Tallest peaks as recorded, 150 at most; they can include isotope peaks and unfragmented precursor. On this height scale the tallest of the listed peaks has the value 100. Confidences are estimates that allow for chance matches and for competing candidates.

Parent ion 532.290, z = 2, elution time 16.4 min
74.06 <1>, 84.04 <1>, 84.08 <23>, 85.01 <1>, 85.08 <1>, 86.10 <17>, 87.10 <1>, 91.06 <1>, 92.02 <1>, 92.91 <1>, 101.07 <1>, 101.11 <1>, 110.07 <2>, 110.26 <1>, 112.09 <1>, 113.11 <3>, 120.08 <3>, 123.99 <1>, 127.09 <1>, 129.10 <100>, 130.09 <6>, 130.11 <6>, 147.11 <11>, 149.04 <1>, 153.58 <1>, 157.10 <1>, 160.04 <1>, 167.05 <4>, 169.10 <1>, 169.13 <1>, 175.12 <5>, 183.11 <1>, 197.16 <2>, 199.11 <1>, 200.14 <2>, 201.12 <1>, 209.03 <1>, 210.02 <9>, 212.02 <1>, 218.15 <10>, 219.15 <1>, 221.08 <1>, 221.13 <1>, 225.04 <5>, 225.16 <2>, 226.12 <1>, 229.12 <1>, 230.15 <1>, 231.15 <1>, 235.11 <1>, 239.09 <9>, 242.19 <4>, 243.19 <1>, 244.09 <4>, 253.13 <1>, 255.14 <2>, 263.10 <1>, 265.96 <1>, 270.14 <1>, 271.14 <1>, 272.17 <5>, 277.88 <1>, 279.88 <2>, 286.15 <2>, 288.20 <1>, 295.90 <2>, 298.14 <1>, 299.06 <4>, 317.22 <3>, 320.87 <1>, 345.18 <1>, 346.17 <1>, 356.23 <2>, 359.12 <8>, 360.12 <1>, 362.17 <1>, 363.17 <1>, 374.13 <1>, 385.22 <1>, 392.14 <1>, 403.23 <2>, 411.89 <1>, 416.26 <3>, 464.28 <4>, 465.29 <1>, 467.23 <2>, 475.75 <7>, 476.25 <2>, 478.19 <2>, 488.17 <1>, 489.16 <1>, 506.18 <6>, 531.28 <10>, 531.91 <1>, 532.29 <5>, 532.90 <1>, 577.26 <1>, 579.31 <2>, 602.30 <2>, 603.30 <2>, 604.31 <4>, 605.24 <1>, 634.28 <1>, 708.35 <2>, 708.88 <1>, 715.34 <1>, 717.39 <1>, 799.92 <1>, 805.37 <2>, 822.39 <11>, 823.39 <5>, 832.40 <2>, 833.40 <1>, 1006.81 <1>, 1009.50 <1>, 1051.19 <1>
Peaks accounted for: y1-H2O+ = 129.10, immonium K-NH3 = 84.08, immonium L/I = 86.10, y7+ = 822.39, y1+ = 147.11, y2+ = 218.15, internal NED = 359.12, y8++ = 475.75, y1-NH3+ = 130.09, internal NEDF = 506.18, y1-H2O+ isotope = 130.11, y7+ isotope = 823.39, prec++ = 532.29, b2+ = 242.19, y4+ = 464.28, y3+ = 317.22, immonium F = 120.08, y8-NH3++ = 467.23, y5+ = 579.31, y6+ = 708.35, b2-NH3+ = 225.16, y7-NH3+ = 805.37, y2-H2O+ = 200.14, y8++ isotope = 476.25, b3+ = 356.23, internal EDF = 392.14, immonium E-H2O = 84.04, y2-NH3+ = 201.12, y2+ isotope = 219.15, y4+ isotope = 465.29, immonium K-NH3 isotope = 85.08, internal NED isotope = 360.12, immonium L/I isotope = 87.10, immonium K = 101.11, internal EDF-H2O = 374.13, b2+ isotope = 243.19, internal DFV = 362.17
First choice: LKNEDFVAK
Estimated probability: 99%
PTMs: none; Chemical formula: C48H78N12O15; Theoretical neutral mass: 1062.5710 Da; Matched intensity: 65%; Cleavages seen: 8 of 8; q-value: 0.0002; Protein match: Valine--tRNA ligase (valS, A0A0K2GDE5); Residues: 869-877; Protein's organism: Nitrospira moscoviensis; Precursor neutral mass: 1062.565 Da; Residues the ladder does not order: none

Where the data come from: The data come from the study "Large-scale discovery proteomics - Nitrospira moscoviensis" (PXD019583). The sample is from Nitrospira moscoviensis. The sample: run type: fraction series; strain: M-1; genome: NZ_CP011801.1; material: cells; medium: NOB mineral salts medium with nitrite; setting: membrane bioreactor, steady state; extract: soluble protein fraction, high pH reversed-phase fractionated; fraction: high pH fraction 2. The protein sample was treated with trypsin for digestion. Instrument of acquisition: Q Exactive.